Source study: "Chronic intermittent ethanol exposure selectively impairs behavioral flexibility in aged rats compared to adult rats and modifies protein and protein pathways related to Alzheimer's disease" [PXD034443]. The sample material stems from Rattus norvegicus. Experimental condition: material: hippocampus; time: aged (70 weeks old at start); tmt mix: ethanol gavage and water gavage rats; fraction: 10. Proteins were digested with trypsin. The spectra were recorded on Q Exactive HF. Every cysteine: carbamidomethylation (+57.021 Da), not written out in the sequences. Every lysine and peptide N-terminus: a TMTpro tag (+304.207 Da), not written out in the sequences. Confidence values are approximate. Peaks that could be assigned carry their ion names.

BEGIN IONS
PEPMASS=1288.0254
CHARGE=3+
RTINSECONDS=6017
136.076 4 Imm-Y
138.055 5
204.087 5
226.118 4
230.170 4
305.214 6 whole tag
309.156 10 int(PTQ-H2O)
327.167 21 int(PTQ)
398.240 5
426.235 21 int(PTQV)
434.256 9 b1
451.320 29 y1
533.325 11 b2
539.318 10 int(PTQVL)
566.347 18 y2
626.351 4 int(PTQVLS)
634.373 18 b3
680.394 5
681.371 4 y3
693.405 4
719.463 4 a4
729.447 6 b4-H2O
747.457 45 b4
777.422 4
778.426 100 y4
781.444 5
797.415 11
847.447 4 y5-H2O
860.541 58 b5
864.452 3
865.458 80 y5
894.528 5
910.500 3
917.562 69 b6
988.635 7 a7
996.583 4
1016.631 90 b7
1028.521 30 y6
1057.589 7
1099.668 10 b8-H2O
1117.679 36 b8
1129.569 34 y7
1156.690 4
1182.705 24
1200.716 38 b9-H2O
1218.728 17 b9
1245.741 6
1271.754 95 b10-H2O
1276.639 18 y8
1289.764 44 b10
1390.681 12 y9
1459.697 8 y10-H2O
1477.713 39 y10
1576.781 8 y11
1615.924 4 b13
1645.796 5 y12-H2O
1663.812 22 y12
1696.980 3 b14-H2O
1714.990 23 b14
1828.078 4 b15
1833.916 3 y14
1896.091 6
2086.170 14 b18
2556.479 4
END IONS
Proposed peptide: EVTILGVTTAPTQVLSNGISVSNFTYSPDDK [very strong]
Formula: C159[13C]14H279N37[15N]4O57
Precursor mass error: -0.0 ppm
Intensity explained: 90%
Bonds covered: 27 of 30
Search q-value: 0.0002
Protein: Lysosomal alpha-glucosidase (Gaa, Q6P7A9)
Protein positions: 904-934
Species: Rattus norvegicus
Observed mass: 3861.054 Da